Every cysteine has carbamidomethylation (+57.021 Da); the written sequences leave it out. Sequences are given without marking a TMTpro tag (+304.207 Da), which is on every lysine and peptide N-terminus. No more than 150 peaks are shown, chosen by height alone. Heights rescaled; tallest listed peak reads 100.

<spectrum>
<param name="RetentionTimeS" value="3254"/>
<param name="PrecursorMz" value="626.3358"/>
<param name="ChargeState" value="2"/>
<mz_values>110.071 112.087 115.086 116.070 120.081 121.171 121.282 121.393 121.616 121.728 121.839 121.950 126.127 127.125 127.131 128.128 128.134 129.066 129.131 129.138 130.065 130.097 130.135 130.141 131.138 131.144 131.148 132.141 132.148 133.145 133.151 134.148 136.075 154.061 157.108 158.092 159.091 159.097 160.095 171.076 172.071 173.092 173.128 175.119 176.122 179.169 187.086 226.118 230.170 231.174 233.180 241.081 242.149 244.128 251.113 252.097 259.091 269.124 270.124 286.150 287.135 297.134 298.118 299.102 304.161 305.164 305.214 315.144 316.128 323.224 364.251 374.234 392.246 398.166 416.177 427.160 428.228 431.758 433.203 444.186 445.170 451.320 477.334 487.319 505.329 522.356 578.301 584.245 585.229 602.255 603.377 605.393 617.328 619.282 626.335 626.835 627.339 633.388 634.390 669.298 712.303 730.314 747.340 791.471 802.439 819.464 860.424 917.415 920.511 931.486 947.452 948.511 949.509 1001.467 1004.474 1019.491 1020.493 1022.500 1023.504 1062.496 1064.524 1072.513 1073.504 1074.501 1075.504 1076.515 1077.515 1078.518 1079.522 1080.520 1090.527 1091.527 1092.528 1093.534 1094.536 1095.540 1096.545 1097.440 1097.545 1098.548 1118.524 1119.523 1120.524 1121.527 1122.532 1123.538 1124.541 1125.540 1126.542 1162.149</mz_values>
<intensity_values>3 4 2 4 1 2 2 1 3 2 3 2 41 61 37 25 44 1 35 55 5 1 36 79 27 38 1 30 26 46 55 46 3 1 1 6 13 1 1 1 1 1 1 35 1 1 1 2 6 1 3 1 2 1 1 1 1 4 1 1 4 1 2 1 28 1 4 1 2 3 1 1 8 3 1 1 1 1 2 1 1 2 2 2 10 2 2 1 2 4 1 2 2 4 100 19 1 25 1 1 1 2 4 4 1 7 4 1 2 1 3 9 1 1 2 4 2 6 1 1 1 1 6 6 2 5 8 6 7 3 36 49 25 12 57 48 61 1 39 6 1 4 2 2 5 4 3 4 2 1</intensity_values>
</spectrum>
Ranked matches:
1. SIQWEER, probability 99%
Chemical formula: C49[13C]7H87N13[15N]2O17; Theoretical neutral mass: 1250.6580 Da; Precursor error: -0.8 ppm; Matched intensity: 66%; From protein: Secreted frizzled-related protein 4 (SFRP4, Q6FHJ7); Protein positions: 284-290; Organism: Homo sapiens; Measured neutral mass: 1250.657 Da
Interpreted peaks: imm. R-NH3 = 112.087 | reporter ion = 126.127 | reporter ion = 127.125 | reporter ion = 127.131 | reporter ion = 128.128 | reporter ion = 128.134 | reporter ion = 129.131 | reporter ion = 129.138 | reporter ion = 130.135 | reporter ion = 130.141 | reporter ion = 131.138 | reporter ion = 131.144 | reporter ion = 131.148 | reporter ion = 132.141 | reporter ion = 132.148 | reporter ion = 133.145 | reporter ion = 133.151 | reporter ion = 134.148 | y1-H2O = 157.108 | y1-NH3 = 158.092 | imm. W = 159.091 | y1-NH3 isotope = 159.097 | imm. W isotope = 160.095 | y1 = 175.119 | y1 isotope = 176.122 | y2-H2O = 286.150 | y2-NH3 = 287.135 | y2 = 304.161 | y2 isotope = 305.164 | whole tag = 305.214 | a1 = 364.251 | b1 = 392.246 | y3-NH3 = 416.177 | WEE-H2O internal = 427.160 | IQW internal = 428.228 | y3 = 433.203 | QWE internal = 444.186 | WEE internal = 445.170 | a2 = 477.334 | b2-H2O = 487.319 | b2 = 505.329 | y4-NH3 = 602.255 | a3 = 605.393 | parent-H2O 2+ = 617.328 | y4 = 619.282 | parent 2+ = 626.335 | parent 2+ isotope = 626.835 | parent 2+ 2nd isotope = 627.339 | b3 = 633.388 | b3 isotope = 634.390 | y5-NH3 = 730.314 | y5 = 747.340 | a4 = 791.471 | b4-NH3 = 802.439 | b4 = 819.464 | y6 = 860.424 | a5 = 920.511 | b5-NH3 = 931.486 | b5 = 948.511 | b5 isotope = 949.509

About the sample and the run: Species of origin: Homo sapiens. The proteins were cleaved with trypsin. The mass spectrometer used was Orbitrap Exploris 480, with HCD as the fragmentation method.